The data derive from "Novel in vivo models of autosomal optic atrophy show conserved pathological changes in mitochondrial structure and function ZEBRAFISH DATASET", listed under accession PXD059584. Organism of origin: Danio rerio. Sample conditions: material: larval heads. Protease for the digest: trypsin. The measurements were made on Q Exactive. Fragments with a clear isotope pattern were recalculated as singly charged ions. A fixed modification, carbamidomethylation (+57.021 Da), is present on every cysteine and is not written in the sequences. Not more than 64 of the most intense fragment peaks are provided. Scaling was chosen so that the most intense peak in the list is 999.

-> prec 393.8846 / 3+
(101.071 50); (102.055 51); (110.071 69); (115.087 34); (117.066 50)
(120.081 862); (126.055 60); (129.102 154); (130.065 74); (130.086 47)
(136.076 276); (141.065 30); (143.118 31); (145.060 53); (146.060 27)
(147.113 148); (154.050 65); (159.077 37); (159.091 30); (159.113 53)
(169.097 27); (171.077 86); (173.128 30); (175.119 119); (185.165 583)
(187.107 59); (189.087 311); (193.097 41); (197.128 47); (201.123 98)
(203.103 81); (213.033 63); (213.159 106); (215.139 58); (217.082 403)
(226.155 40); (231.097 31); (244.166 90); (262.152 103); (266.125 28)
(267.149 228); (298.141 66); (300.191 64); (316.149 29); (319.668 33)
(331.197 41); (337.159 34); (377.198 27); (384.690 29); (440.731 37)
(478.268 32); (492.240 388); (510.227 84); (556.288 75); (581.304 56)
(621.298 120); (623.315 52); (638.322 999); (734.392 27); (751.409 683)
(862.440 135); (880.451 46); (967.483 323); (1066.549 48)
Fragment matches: [(147.113, "y_1"), (581.304, "y_4"), (638.322, "y_5"), (319.668, "y_5 2+"), (751.409, "y_6"), (880.451, "y_7"), (440.731, "y_7 2+"), (967.483, "y_8"), (1066.549, "y_9"), (213.159, "b_2"), (300.191, "b_3"), (129.102, "y_1-H2O"), (130.086, "y_1-NH3"), (621.298, "y_5-NH3"), (862.440, "y_7-H2O"), (185.165, "a_2"), (159.113, "int(VS-CO)"), (169.097, "int(VS-H2O)"), (187.107, "int(VS)"), (189.087, "int(SE-CO)"), (217.082, "int(SE)"), (298.141, "int(VSE-H2O)"), (316.149, "int(VSE)"), (102.055, "imm(E)"), (136.076, "imm(Y)")]
Sequence: LVSEIGYRDK
Confidence: high
Also possible: none close
Modifications: none
Molecular formula: C52H86N14O17
Calculated mass: 1178.6295 Da
Matched intensity: 59%
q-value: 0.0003
Source protein: Nebulin isoform X1 (neb, A0AC58GGB3)
Species: Danio rerio
Order not fixed by the main ion series: Y7-D9